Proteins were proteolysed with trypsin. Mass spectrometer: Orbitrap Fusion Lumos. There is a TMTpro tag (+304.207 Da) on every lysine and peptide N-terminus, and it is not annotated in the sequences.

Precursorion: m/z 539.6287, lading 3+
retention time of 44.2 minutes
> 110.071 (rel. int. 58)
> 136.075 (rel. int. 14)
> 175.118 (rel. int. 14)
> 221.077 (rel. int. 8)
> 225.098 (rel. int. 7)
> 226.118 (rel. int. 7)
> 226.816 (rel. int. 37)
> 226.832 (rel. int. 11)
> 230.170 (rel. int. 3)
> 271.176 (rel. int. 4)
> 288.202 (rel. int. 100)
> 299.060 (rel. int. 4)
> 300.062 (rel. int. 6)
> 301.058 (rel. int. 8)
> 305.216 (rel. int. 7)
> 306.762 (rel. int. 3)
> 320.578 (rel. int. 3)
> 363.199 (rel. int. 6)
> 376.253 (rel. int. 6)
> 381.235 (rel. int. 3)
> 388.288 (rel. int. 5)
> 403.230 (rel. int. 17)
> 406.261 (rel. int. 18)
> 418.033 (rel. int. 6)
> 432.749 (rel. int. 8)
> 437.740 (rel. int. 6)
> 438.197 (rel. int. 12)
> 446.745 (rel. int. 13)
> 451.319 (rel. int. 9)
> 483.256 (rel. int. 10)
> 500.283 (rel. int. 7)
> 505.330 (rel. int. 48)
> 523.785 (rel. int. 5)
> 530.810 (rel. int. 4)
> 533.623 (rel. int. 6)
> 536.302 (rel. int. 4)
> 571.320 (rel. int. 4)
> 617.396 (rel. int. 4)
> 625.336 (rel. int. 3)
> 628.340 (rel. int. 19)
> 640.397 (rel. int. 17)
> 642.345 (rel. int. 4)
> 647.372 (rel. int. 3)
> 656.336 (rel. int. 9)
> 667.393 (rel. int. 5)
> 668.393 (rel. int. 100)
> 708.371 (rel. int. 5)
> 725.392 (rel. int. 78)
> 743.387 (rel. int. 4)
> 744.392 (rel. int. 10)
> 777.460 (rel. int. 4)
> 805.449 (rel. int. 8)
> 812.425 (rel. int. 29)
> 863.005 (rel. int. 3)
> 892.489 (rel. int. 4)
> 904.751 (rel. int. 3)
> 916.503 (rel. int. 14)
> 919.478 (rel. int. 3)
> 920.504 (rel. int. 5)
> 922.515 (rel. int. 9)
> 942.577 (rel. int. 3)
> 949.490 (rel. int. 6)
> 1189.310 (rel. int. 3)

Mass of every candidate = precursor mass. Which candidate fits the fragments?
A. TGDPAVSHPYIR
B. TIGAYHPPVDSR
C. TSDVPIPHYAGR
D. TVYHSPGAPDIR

Candidate D. b and y ions that find a matching peak: 3 for A, 3 for B, 2 for C and 17 for D.

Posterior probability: 99%
Identified fragments: 110.071 Imm-H; 136.075 Imm-Y; 175.118 y1; 225.098 internal HS; 226.118 internal PGA; 271.176 y2-NH3; 288.202 y2; 305.216 whole tag; 363.199 y7²⁺; 403.230 y3; 406.261 b1; 437.740 b5-H2O²⁺; 438.197 internal PGAPD; 446.745 b5²⁺; 483.256 y4-NH3; 500.283 y4; 505.330 b2; 523.785 b7²⁺; 533.623 prec-H2O³⁺; 571.320 y5; 628.340 y6; 640.397 a3; 656.336 b10-H2O²⁺; 668.393 b3; 708.371 y7-NH3; 725.392 y7; 777.460 a4; 805.449 b4; 812.425 y8; 892.489 b5; 949.490 y9